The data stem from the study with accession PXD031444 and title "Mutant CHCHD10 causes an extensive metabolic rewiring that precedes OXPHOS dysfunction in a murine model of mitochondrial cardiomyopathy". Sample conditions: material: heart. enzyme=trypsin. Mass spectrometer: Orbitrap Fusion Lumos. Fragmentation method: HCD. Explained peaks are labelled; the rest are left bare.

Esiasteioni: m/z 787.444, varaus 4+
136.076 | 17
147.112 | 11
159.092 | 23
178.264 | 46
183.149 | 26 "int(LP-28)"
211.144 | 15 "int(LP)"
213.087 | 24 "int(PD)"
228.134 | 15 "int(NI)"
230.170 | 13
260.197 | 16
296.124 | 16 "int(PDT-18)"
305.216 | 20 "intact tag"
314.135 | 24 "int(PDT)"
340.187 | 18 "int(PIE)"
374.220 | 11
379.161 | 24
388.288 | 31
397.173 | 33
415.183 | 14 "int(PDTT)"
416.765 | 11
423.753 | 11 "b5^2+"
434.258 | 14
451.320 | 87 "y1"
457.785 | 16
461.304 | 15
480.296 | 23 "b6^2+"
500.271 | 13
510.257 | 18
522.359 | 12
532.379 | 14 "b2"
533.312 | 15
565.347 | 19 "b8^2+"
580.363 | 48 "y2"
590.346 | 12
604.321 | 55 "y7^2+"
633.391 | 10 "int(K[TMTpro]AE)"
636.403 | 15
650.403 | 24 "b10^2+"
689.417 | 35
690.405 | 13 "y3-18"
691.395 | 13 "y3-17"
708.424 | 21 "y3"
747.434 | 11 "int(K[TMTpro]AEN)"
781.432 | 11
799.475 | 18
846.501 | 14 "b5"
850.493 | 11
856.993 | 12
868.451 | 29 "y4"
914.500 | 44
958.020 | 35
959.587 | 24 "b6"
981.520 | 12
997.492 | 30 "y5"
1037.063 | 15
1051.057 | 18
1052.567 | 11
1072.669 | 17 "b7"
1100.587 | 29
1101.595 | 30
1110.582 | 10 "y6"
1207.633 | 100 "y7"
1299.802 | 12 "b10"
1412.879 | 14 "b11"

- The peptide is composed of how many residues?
  23 residues in total.

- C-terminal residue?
  Lysine, written K.

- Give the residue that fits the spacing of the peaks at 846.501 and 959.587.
  A gap of 113.086 fits leucine or isoleucine (L/I), residue mass 113.084.

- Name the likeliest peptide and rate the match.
  VK[TMTpro]AENIIGLGLPDTTIPIEC[Carbamidomethyl]QEK[TMTpro] (99%)

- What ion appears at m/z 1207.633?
  Identity of m/z 1207.633: y7 - the last 7 residues (PIECQEK), charge 1+.

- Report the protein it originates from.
  Titin (Ttn, A2ASS6), residues 19271 to 19293.